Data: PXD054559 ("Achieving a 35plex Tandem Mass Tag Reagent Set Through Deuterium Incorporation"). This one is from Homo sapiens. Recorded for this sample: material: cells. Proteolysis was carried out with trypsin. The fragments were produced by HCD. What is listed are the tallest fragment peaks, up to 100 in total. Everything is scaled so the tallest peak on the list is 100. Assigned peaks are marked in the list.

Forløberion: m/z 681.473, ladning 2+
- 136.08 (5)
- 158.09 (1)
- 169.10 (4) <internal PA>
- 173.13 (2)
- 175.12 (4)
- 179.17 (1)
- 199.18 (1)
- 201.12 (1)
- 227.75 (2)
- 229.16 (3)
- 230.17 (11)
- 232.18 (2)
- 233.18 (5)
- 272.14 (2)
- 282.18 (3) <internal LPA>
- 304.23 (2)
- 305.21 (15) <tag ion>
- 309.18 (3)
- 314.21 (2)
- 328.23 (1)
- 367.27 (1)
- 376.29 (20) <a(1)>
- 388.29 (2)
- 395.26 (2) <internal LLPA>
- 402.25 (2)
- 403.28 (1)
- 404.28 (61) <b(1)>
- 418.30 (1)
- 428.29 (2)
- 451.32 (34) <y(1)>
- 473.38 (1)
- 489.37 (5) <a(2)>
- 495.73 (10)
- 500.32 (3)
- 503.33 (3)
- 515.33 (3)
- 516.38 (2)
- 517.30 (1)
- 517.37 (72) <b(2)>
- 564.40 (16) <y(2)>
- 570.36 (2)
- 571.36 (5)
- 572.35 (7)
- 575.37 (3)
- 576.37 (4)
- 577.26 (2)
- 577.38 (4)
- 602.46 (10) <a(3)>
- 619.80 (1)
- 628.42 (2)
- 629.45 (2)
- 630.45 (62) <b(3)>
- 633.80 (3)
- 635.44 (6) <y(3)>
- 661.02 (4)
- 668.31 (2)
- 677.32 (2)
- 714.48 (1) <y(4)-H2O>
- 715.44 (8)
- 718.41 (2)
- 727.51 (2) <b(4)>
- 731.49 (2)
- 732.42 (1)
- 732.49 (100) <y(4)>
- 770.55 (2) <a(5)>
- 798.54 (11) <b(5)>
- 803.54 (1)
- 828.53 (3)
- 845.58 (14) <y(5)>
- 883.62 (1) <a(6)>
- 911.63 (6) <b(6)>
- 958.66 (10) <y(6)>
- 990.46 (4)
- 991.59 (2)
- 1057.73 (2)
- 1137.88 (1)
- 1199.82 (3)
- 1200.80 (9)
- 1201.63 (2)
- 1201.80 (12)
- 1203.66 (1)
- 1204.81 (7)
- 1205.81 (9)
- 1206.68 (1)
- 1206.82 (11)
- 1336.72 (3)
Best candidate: (+304.21)-VLLPAIK(+304.21)
P(correct): 60%
Other candidates: (+304.21)-VLIPALK(+304.21) (confidence 35%)
Measured neutral mass: 1360.931 Da